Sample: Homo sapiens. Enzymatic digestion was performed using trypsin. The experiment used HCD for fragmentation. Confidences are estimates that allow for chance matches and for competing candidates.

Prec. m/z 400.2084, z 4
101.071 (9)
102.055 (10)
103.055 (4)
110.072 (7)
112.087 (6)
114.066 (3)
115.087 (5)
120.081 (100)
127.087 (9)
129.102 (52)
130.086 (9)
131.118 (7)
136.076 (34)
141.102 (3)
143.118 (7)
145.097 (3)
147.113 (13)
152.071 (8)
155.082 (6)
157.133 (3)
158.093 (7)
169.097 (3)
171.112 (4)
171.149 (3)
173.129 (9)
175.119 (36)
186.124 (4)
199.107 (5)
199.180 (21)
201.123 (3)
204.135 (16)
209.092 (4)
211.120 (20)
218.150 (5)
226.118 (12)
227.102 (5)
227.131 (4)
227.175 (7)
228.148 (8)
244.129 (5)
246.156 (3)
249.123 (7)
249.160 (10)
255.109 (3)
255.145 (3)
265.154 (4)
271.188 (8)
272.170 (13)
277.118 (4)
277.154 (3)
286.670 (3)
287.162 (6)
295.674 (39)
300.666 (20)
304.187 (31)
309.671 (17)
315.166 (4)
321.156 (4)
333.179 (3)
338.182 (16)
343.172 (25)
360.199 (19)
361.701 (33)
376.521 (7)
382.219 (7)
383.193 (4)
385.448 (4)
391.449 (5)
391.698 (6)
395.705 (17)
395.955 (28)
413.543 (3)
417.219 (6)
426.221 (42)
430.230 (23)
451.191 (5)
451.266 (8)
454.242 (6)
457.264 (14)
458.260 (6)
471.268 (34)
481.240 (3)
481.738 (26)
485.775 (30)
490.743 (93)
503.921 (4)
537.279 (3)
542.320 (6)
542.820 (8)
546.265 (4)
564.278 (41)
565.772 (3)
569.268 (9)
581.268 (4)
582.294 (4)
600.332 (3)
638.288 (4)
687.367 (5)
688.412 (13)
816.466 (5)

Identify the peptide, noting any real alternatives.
{"ARDKFEEDRIYR": "almost certain"}

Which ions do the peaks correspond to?
120.081  imm. F
490.743  y(7)(2+)
426.221  y(6)(2+)
564.278  y(8)(2+)
295.674  y(4)-17(2+)
175.119  y(1)
471.268  b(4)
136.076  imm. Y
361.701  y(5)(2+)
304.187  y(4)(2+)
395.955  parent-17(4+)
481.738  y(7)-18(2+)
343.172  b(3)
211.120  b(2)-17
300.666  b(5)-18(2+)
395.705  parent-18(4+)
309.671  b(5)(2+)
338.182  y(2)
249.160  internal-IY-28
102.055  imm. E
451.266  y(3)
228.148  b(2)
249.123  internal-FE-28
158.093  y(1)-17
376.521  y(8)(3+)
112.087  imm. R-17
417.219  y(6)-18(2+)
454.242  b(4)-17
244.129  internal-DK
227.131  b(4)-18(2+)
277.118  internal-FE
321.156  y(2)-17
277.154  internal-IY
600.332  b(5)-18

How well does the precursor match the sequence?
Taking 400.2075 as the calculated m/z, the error equals +2.3 ppm.

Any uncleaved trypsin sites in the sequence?
3; cleavage was missed after R2, K4 and R9.

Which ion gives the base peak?
Ion: imm. F. m/z: 120.081. Corresponds to the immonium ion of phenylalanine.